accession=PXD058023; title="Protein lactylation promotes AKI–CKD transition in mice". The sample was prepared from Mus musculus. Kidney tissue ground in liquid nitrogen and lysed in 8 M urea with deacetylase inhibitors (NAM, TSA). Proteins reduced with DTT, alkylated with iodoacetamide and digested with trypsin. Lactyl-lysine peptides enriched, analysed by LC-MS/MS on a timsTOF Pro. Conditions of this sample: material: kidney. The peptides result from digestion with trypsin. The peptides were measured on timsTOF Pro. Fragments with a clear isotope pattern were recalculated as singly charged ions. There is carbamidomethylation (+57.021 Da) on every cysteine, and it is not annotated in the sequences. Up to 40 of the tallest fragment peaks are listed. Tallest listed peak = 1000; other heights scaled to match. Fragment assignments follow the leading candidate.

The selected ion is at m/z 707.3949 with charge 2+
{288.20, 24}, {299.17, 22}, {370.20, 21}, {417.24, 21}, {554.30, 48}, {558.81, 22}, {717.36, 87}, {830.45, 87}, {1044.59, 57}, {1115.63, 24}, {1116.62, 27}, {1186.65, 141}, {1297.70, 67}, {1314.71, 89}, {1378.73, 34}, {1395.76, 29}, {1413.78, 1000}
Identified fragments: 288.20: y2 +LR; 417.24: y3 +E; 554.30: y4 +H; 717.36: y5 +Y; 830.45: y6 +L; 1044.59: y7 +K(hib); 1115.63: y8 +A; 1186.65: y9 +A; 1314.71: y10 +Q; 299.17: b3 +VQA; 370.20: b4 +A; 1297.70: y10-NH3; 1413.78: p
Putative peptide: VQAAK(hib)LYHELR - highly likely, 90%
Intensity explained: 94%
Source protein: Mannosyl-oligosaccharide glucosidase (Mogs, Q80UM7)
Protein positions: 775-785
Species: Mus musculus
Residues the ladder does not order: L10-R11